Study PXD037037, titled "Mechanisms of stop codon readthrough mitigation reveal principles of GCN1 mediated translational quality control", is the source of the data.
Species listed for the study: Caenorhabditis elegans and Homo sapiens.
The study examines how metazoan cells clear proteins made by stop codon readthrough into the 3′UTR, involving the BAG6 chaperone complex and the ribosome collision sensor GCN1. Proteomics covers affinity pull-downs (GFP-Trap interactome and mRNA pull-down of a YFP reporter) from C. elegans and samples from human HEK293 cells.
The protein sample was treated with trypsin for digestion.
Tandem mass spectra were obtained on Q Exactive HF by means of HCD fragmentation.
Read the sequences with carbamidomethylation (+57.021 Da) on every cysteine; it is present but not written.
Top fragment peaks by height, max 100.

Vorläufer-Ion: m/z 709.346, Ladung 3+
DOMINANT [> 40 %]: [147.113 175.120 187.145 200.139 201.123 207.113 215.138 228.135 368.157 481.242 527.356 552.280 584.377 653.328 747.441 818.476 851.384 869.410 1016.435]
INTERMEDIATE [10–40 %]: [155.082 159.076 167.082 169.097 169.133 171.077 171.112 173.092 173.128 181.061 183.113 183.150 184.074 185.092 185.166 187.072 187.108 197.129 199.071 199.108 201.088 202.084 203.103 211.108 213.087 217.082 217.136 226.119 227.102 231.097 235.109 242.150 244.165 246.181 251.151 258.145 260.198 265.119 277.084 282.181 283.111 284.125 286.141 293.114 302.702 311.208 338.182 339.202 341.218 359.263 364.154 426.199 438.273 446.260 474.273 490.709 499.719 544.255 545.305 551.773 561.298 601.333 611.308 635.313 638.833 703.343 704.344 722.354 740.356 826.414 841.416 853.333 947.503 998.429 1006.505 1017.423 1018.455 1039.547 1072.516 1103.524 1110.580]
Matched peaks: y1 = 147.113 | a2 = 203.103 | b2-18 = 213.087 | internal-GPA = 226.119 | b2 = 231.097 | y2 = 246.181 | internal-PAL = 282.181 | internal-GPAL = 339.202 | y3 = 359.263 | b3 = 368.157 | b8-18^2+ = 426.199 | b4 = 481.242 | b9-18^2+ = 499.719 | y5 = 527.356 | b5 = 552.280 | y6 = 584.377 | b6-18 = 635.313 | b6 = 653.328 | p-18^3+ = 703.343 | b7-18 = 722.354 | b7 = 740.356 | y7 = 747.441 | y8 = 818.476 | b8-18 = 851.384 | b8 = 869.410 | b9-18 = 998.429 | b9 = 1016.435 | y10 = 1110.580
Best candidate: TEHLATSEM(+15.99)YEAYGPALVK
How sure: 0.99
Runners-up: none found
PTMs: oxidation on M9 | Monoisotopic mass: 2125.0038 Da | Matched intensity: 41% | Organism: Caenorhabditis elegans | Measured neutral mass: 2125.016 Da | Residues the ladder does not order: T1-E2, Y10-E11, P15-A16